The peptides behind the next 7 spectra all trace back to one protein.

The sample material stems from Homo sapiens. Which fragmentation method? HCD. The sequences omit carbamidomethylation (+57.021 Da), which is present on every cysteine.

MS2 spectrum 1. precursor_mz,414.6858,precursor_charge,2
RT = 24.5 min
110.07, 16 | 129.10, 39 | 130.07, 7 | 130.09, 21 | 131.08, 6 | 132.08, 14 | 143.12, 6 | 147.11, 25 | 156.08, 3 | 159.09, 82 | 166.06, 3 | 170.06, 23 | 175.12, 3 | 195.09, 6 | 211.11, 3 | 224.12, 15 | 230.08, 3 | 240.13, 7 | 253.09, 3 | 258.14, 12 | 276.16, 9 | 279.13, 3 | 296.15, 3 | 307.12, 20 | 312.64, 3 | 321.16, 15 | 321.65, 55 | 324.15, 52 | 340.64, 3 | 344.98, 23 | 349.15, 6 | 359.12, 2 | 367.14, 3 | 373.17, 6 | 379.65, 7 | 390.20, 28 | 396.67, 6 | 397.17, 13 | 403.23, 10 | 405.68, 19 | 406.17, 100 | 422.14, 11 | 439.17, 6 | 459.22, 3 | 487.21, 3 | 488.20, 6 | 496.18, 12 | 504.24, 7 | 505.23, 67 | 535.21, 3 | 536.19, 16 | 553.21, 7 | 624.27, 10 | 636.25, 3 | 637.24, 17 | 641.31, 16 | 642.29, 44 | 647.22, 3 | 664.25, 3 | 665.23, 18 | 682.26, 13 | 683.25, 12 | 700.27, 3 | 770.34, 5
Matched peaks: 147.11 = y1 +K; 276.16 = y2 +E; 390.20 = y3 +N; 505.23 = y4 +N(deam); 642.29 = y5 +H; 321.65 = y5^2+; 324.15 = b2 +WH; 439.17 = b3 +N(deam); 553.21 = b4 +N; 682.26 = b5 +E; 129.10 = y1-18; 130.09 = y1-17; 258.14 = y2-18; 373.17 = y3-17; 487.21 = y4-18; 488.20 = y4-17; 624.27 = y5-18; 312.64 = y5-18^2+; 422.14 = b3-17; 535.21 = b4-18; 536.19 = b4-17; 664.25 = b5-18; 665.23 = b5-17; 296.15 = a2; 405.68 = prec-18^2+; 406.17 = prec-17^2+; 230.08 = internal N(deam)N; 253.09 = internal HN(deam); 367.14 = internal HN(deam)N; 496.18 = internal HN(deam)NE; 110.07 = imm(H); 159.09 = imm(W)
Peptide call: WHN(deam)NEK
ID confidence: firm

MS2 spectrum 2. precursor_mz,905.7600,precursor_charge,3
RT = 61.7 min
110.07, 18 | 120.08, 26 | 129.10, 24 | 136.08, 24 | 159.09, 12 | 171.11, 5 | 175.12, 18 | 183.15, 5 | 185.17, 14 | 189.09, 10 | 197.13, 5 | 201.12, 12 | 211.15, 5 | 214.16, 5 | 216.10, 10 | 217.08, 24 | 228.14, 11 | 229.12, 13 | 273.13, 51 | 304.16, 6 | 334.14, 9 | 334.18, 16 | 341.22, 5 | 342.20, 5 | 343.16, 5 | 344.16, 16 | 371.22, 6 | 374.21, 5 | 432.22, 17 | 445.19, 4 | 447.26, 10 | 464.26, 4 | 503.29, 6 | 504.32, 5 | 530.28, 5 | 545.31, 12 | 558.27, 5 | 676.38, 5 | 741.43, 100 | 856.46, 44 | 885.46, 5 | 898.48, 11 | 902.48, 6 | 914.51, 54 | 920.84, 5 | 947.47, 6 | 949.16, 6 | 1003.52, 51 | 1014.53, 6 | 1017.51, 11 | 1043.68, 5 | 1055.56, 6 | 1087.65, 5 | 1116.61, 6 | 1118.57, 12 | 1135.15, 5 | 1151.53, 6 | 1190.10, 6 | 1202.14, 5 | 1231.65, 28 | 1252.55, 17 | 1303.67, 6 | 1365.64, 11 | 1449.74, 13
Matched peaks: 175.12 = y1 +R; 304.16 = y2 +E; 432.22 = y3 +Q; 545.31 = y4 +I; 741.43 = y6 +PV; 371.22 = y6^2+; 856.46 = y7 +D; 1003.52 = y8 +F; 1116.61 = y9 +L; 1231.65 = y10 +D; 1449.74 = y12 +FA; 273.13 = b2 +(ac)-MV; 344.16 = b3 +A; 171.11 = internal VA; 197.13 = internal PV; 201.12 = internal EV-28; 228.14 = internal VAG; 229.12 = internal EV; 334.14 = internal FAD; 341.22 = internal VIQ; 343.16 = internal VAGD; 120.08 = imm(F); 136.08 = imm(Y)
Peptide call: (ac)-MVAGDEETYEVFADLFDPVIQER
ID confidence: firm

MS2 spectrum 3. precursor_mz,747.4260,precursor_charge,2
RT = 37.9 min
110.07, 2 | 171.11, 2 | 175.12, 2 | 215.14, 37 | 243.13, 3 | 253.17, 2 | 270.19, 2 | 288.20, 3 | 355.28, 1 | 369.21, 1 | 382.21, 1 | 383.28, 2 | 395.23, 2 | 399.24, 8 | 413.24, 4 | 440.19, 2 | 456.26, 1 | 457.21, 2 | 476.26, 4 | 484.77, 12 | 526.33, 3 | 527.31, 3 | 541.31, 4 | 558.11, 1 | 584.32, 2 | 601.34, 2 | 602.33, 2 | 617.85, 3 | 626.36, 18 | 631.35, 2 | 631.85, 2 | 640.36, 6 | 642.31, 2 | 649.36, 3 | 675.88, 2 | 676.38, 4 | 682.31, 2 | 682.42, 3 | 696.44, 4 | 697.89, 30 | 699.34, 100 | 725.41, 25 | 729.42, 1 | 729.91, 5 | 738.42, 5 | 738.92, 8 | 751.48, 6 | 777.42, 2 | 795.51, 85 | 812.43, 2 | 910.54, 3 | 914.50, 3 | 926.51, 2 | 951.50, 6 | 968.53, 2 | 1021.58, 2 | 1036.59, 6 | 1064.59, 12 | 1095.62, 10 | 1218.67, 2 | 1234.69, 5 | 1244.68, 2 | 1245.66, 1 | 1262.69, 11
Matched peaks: 215.14 = y2 +PV; 413.24 = y4 +PT; 526.33 = y5 +I; 682.42 = y6 +R; 795.51 = y7 +I; 910.54 = y8 +D; 1095.62 = y10 +GQ; 626.36 = y11^2+ +R; 243.13 = b2 +LE; 399.24 = b3 +R; 456.26 = b4 +G; 584.32 = b5 +Q; 699.34 = b6 +D; 812.43 = b7 +I; 968.53 = b8 +R; 484.77 = b8^2+; 541.31 = b9^2+ +I; 640.36 = b11^2+ +PT; 395.23 = y4-18; 1234.69 = y11-17; 617.85 = y11-17^2+; 382.21 = b3-17; 682.31 = b6-17; 951.50 = b8-17; 476.26 = b8-17^2+; 1064.59 = b9-17; 1262.69 = b11-17; 631.35 = b11-18^2+; 631.85 = b11-17^2+; 738.42 = prec-18^2+; 738.92 = prec-17^2+; 270.19 = internal IR; 383.28 = internal IRI; 457.21 = internal RGQD
Peptide call: LERGQDIRIPTPV
ID confidence: firm

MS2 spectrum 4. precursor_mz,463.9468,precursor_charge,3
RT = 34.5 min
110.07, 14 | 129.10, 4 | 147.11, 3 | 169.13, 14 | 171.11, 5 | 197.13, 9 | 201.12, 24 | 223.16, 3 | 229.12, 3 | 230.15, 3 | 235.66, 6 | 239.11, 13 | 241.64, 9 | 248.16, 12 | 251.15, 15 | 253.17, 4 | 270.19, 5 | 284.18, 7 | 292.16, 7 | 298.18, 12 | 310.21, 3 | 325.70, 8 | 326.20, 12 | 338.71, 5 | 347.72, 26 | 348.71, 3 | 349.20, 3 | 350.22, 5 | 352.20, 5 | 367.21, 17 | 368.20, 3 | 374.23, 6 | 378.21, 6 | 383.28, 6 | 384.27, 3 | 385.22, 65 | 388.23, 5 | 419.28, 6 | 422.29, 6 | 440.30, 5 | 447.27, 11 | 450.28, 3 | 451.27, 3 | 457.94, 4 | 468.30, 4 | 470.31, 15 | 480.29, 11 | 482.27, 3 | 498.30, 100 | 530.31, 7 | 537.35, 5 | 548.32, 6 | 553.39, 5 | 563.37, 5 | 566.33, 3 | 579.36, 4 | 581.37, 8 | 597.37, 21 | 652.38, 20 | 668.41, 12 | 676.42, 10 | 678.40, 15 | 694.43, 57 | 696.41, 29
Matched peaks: 147.11 = y1 +K; 248.16 = y2 +T; 597.37 = y5 +VIH; 694.43 = y6 +P; 347.72 = y6^2+; 229.12 = b2 +DI; 385.22 = b3 +R; 498.30 = b4 +I; 298.18 = b5^2+ +P; 696.41 = b6 +T; 348.71 = b6^2+; 129.10 = y1-18; 230.15 = y2-18; 579.36 = y5-18; 676.42 = y6-18; 338.71 = y6-18^2+; 367.21 = b3-18; 368.20 = b3-17; 480.29 = b4-18; 678.40 = b6-18; 388.23 = b7-18^2+; 201.12 = a2; 470.31 = a4; 668.41 = a6; 457.94 = prec-18^3+; 169.13 = internal PV-28; 197.13 = internal PV; 223.16 = internal IH-28; 239.11 = internal HT; 251.15 = internal IH; 270.19 = internal IR; 310.21 = internal PVI; 350.22 = internal VIH; 352.20 = internal IHT; 383.28 = internal IRI; 447.27 = internal PVIH; 451.27 = internal VIHT; 468.30 = internal RIPT; 548.32 = internal PVIHT; 110.07 = imm(H)
Peptide call: DIRIPTPVIHTK
ID confidence: firm

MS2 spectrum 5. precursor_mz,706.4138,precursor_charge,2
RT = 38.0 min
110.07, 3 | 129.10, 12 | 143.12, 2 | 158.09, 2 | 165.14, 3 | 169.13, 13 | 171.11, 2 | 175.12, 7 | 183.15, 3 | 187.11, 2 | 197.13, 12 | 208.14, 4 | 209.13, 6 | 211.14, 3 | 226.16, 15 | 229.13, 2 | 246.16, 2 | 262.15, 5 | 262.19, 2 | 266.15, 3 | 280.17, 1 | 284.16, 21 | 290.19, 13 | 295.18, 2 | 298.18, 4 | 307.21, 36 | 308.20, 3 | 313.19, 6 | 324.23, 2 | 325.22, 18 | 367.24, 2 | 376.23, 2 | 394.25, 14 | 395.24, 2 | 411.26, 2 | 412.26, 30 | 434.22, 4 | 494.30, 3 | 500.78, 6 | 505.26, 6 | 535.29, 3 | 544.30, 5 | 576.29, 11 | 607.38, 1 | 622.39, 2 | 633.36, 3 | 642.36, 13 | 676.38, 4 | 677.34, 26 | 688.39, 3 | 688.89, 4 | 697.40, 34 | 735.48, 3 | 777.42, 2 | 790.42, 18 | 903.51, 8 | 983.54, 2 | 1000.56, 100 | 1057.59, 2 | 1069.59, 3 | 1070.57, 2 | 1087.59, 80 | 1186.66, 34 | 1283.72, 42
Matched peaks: 175.12 = y1 +R; 246.16 = y2 +A; 434.22 = y4 +GM; 505.26 = y5 +A; 576.29 = y6 +A; 677.34 = y7 +T; 790.42 = y8 +L; 903.51 = y9 +L; 1000.56 = y10 +P; 500.78 = y10^2+; 1087.59 = y11 +S; 544.30 = y11^2+; 1186.66 = y12 +V; 1283.72 = y13 +P; 642.36 = y13^2+; 226.16 = b2 +KP; 325.22 = b3 +V; 412.26 = b4 +S; 622.39 = b6 +PL; 735.48 = b7 +L; 158.09 = y1-17; 229.13 = y2-17; 983.54 = y10-17; 1069.59 = y11-18; 1070.57 = y11-17; 535.29 = y11-18^2+; 633.36 = y13-18^2+; 208.14 = b2-18; 209.13 = b2-17; 307.21 = b3-18; 308.20 = b3-17; 394.25 = b4-18; 697.40 = prec-18^2+; 169.13 = internal PV-28; 183.15 = internal PL-28; 187.11 = internal VS; 197.13 = internal PV; 211.14 = internal PL; 266.15 = internal PVS-18; 280.17 = internal SPL-18; 284.16 = internal PVS; 298.18 = internal SPL; 324.23 = internal PLL; 411.26 = internal SPLL; 494.30 = internal PVSPL; 607.38 = internal PVSPLL
Peptide call: KPVSPLLTAAGMAR
ID confidence: good

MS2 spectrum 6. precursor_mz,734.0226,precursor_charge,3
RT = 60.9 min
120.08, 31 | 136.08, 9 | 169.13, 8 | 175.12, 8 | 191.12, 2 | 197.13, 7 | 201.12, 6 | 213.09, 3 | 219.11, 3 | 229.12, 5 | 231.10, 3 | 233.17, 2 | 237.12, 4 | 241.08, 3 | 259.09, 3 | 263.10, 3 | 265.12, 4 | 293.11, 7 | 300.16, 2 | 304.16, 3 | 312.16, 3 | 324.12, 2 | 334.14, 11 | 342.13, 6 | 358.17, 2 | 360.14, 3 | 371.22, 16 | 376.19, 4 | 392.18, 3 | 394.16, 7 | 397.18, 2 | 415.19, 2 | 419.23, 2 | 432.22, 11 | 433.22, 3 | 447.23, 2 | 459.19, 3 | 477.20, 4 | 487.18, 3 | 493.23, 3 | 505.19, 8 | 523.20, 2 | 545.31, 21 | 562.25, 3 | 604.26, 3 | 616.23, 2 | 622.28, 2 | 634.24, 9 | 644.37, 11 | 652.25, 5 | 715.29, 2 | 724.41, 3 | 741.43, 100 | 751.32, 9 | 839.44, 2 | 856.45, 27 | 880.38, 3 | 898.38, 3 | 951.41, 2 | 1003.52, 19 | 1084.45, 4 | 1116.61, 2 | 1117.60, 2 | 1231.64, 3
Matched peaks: 175.12 = y1 +R; 304.16 = y2 +E; 432.22 = y3 +Q; 545.31 = y4 +I; 644.37 = y5 +V; 741.43 = y6 +P; 371.22 = y6^2+; 856.45 = y7 +D; 1003.52 = y8 +F; 1116.61 = y9 +L; 1231.64 = y10 +D; 259.09 = b2 +EE; 360.14 = b3 +T; 523.20 = b4 +Y; 652.25 = b5 +E; 751.32 = b6 +V; 898.38 = b7 +F; 1084.45 = b9 +AD; 415.19 = y3-17; 241.08 = b2-18; 342.13 = b3-18; 505.19 = b4-18; 634.24 = b5-18; 880.38 = b7-18; 951.41 = b8-18; 231.10 = a2; 169.13 = internal PV-28; 191.12 = internal FA-28; 197.13 = internal PV; 201.12 = internal EV-28; 213.09 = internal DP; 219.11 = internal FA; 229.12 = internal EV; 237.12 = internal TY-28; 263.10 = internal FD; 265.12 = internal TY; 293.11 = internal YE; 300.16 = internal ADL; 312.16 = internal DPV; 334.14 = internal FAD; 392.18 = internal YEV; 394.16 = internal ETY; 447.23 = internal EVFA; 493.23 = internal TYEV; 120.08 = imm(F); 136.08 = imm(Y)
Peptide call: EETYEVFADLFDPVIQER
ID confidence: firm

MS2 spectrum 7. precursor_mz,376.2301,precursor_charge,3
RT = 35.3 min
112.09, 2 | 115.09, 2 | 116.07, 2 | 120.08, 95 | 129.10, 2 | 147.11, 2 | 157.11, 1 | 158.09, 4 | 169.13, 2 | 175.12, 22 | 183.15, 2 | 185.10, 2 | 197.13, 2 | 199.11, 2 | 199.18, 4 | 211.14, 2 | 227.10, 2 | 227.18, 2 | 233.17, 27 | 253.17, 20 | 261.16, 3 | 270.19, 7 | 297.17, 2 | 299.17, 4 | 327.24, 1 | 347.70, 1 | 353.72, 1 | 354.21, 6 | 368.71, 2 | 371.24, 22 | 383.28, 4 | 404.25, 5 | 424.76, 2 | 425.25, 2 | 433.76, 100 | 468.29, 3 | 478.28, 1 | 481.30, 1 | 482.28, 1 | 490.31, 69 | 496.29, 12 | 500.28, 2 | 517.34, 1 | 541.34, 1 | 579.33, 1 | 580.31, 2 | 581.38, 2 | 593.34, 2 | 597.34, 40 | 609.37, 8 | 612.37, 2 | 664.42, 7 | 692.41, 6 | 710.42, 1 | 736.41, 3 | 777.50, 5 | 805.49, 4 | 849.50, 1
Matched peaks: 175.12 = y1 +R; 371.24 = y3 +PV; 500.28 = y4 +E; 597.34 = y5 +P; 299.17 = y5^2+; 433.76 = y7^2+ +LR; 490.31 = y8^2+ +L; 261.16 = b2 +FL; 157.11 = y1-18; 158.09 = y1-17; 354.21 = y3-17; 579.33 = y5-18; 580.31 = y5-17; 736.41 = y6-17; 368.71 = y6-17^2+; 849.50 = y7-17; 424.76 = y7-18^2+; 425.25 = y7-17^2+; 481.30 = y8-18^2+; 233.17 = a2; 169.13 = internal PV-28; 197.13 = internal PV; 199.11 = internal PE-28; 199.18 = internal LL-28; 227.10 = internal PE; 227.18 = internal LL; 270.19 = internal LR; 383.28 = internal LLR; 496.29 = internal LRPE; 112.09 = imm(R-17); 120.08 = imm(F)
Peptide call: FLLRPEPVR
ID confidence: firm

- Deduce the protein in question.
  Creatine kinase U-type, mitochondrial (CKMT1A, P12532).

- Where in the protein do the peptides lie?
  FLLRPEPVR (30-38), MVAGDEETYEVFADLFDPVIQER (107-129), EETYEVFADLFDPVIQER (112-129), KPVSPLLTAAGMAR (229-242), WHNNEK (251-256), LERGQDIRIPTPV (400-412), DIRIPTPVIHTK (405-416).

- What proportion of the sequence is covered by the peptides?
  They cover 17% of the protein, 69 of its 417 residues.